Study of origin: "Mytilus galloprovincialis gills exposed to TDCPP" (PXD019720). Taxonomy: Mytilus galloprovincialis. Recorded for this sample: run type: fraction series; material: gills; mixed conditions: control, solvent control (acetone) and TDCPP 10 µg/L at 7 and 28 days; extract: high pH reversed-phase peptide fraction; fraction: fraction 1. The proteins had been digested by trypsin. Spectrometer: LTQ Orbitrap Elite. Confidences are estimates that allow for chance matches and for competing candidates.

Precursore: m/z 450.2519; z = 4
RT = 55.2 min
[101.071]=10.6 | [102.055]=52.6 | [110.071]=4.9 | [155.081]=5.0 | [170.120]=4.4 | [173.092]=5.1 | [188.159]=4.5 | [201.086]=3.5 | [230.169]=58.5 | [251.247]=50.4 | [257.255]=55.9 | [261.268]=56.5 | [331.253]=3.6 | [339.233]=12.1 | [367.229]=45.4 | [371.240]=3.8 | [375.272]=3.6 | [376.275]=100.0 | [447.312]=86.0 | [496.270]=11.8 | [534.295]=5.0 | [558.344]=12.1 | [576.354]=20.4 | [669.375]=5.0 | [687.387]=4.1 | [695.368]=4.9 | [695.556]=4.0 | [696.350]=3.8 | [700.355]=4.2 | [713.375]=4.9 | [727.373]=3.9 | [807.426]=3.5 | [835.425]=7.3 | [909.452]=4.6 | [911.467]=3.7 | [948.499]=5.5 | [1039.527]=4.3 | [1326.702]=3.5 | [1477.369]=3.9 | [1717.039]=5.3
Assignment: (tmt)-HEAERLEQEAK(tmt)
Match confidence: near certain
Elemental formula: C71[13C]8H130N20[15N]2O25
Theoretical neutral mass: 1796.9787 Da
Mass error: -0.1 ppm
Share of listed intensity explained: 64%
Bonds covered: 6 of 10
Assigned peaks: 376.275 (y1); 447.312 (y2); 576.354 (y3); 367.229 (b1); 496.270 (b2); 696.350 (b4); 558.344 (y3-H2O); 687.387 (y4-NH3); 835.425 (b5-NH3); 948.499 (b6-NH3); 339.233 (a1); 173.092 (internal EA-CO); 201.086 (internal EA); 101.071 (imm Q); 102.055 (imm E); 110.071 (imm H); 230.169 (cleaved tag)